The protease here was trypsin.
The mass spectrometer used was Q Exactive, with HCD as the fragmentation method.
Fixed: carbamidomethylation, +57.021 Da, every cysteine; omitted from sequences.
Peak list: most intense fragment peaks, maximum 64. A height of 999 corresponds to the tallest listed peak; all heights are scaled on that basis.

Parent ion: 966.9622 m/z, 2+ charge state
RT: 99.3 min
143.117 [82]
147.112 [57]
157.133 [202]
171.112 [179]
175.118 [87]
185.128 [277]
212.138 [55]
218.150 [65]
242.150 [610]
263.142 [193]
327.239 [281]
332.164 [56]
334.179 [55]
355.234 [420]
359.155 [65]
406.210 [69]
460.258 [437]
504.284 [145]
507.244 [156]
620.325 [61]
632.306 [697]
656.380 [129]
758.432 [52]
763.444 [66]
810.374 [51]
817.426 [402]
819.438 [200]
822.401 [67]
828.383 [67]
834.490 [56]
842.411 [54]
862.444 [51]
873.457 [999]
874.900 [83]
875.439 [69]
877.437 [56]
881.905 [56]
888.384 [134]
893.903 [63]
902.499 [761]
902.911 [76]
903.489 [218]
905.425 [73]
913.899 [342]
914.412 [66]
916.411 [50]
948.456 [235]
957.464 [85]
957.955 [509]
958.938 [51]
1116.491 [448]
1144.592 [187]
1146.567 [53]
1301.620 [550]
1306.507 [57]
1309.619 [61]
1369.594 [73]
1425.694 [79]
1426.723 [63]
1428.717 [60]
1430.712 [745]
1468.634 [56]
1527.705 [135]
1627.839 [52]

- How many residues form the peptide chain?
  It has 17 residues.

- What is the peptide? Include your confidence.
  * AIEMGRDDLDGKPEQMK, probability 0.99

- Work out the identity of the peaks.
  632.31 y_5 | 1301.62 b_12 | 957.96 precursor-18(2+) | 1116.49 b_10 | 817.43 y_7 | 185.13 b_2 | 157.13 a_2 | 1527.71 b_14 | 888.38 b_8 | 874.90 y_15(2+) | 406.21 y_3 | 828.38 b_15(2+) | 893.90 b_16(2+) | 147.11 y_1 | 810.37 y_14(2+)

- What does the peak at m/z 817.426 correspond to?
  The peak at m/z 817.426 belongs to y_7, i.e. the last 7 residues (GKPEQMK), charge 1+.

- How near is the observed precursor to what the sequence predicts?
  Computed m/z 966.9613, giving +0.9 ppm error.

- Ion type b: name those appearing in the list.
  b2, b8, b10, b12, b14, b15 and b16.

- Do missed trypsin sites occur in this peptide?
  1, after R6.